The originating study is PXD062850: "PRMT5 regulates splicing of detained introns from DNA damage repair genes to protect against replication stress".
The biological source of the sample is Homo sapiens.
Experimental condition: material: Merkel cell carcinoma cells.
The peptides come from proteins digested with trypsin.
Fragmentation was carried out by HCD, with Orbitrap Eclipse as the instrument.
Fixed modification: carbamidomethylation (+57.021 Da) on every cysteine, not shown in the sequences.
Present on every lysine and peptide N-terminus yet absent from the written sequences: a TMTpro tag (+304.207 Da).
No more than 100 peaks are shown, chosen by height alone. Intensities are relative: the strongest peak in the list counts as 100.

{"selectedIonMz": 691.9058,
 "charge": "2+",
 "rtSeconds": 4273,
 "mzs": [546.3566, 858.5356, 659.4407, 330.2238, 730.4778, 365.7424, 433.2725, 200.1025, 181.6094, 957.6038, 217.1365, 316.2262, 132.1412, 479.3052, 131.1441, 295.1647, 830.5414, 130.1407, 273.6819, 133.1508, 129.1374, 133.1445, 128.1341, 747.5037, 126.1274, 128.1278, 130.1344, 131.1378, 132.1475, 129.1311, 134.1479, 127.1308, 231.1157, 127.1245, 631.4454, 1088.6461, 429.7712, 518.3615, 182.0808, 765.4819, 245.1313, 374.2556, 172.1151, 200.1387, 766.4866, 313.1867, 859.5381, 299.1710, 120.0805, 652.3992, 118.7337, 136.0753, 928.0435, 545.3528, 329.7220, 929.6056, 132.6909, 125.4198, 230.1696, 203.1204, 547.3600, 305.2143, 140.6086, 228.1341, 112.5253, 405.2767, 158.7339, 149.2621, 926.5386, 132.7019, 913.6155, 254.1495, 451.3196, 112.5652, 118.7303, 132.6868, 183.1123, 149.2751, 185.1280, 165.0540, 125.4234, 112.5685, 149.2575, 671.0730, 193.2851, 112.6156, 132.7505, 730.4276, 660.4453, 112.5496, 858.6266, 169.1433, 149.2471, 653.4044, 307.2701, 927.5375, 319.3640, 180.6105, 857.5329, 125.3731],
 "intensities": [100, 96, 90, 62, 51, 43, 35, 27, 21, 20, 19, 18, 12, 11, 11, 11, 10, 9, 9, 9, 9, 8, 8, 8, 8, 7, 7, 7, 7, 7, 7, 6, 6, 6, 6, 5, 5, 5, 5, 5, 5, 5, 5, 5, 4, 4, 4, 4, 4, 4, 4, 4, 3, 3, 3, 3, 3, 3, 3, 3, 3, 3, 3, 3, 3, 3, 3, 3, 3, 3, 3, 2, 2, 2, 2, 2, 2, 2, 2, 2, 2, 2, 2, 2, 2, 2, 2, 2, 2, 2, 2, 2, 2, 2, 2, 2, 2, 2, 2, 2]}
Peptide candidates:
#1 QLIAQVMLY [99%]
PTMs: only the fixed ones
Elemental formula: C58[13C]7H108N12[15N]2O16S
Precursor mass error: +0.5 ppm
Intensity explained: 69%
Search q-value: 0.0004
From protein: Cytoplasmic dynein 1 heavy chain 1 (DYNC1H1, Q14204)
Protein positions: 2047-2055
Organism: Homo sapiens
Neutral mass: 1381.797 Da
Stretches of unproven order: none
Fragment assignments:
b2 546.3566
b5 858.5356
b3 659.4407
b4 730.4778
b1 433.2725
internal AQ 200.1025
b6 957.6038
internal ML-28 217.1365
tag reporter 132.1412
tag reporter 131.1441
y2 295.1647
a5 830.5414
tag reporter 130.1407
tag reporter 133.1508
tag reporter 129.1374
tag reporter 133.1445
tag reporter 128.1341
tag reporter 126.1274
tag reporter 128.1278
tag reporter 130.1344
tag reporter 131.1378
tag reporter 132.1475
tag reporter 129.1311
tag reporter 134.1479
tag reporter 127.1308
internal VM 231.1157
tag reporter 127.1245
a3 631.4454
b7 1088.6461
a2 518.3615
y1 182.0808
internal ML 245.1313
internal QV-28 200.1387
internal IAQ 313.1867
b5 isotope 859.5381
internal AQV 299.1710
imm Y 136.0753
a6 929.6056
internal VM-28 203.1204
b2 isotope 547.3600
tag ion 305.2143
internal QV 228.1341
a1 405.2767
internal IA 185.1280
b3 isotope 660.4453